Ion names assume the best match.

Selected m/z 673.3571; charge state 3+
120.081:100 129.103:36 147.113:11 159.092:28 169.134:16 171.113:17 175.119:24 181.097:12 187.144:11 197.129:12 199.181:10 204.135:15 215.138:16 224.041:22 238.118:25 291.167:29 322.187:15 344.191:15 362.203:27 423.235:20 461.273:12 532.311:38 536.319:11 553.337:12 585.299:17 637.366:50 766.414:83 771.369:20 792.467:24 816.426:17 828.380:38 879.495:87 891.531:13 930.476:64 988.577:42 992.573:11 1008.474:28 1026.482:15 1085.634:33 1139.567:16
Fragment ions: 175.119 -> y1, 322.187 -> y2, 423.235 -> y3, 536.319 -> y4, 637.366 -> y5, 766.414 -> y6, 879.495 -> y7, 992.573 -> y8, 585.299 -> b5, 771.369 -> b7, 828.380 -> b8, 1026.482 -> b10, 1139.567 -> b11, 1008.474 -> b10-H2O, 187.144 -> internal-TL-CO, 197.129 -> internal-TL-H2O, 215.138 -> internal-TL, 120.081 -> Imm-F
Sequences that fit:
* Q[Deamidated]RAIN[Deamidated]GEGPTLIETLTFR - almost certain, 98%
Mods: deamidation on Q1 and deamidation on N5; Theoretical neutral mass: 2017.0480 Da; Mass error: +0.7 ppm; Share of listed intensity explained: 53%; Protein: 2-oxoisovalerate dehydrogenase subunit alpha (pdhG, Q0PEX2); Order not fixed by the main ion series: Q1-N5, G6-E7, P9-T10

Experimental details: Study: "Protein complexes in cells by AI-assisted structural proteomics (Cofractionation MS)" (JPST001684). The specimen is from Bacillus subtilis subsp. subtilis str. 168. The sample: strain: 168. Digestion of the proteins employed trypsin. MS/MS acquired on Q Exactive.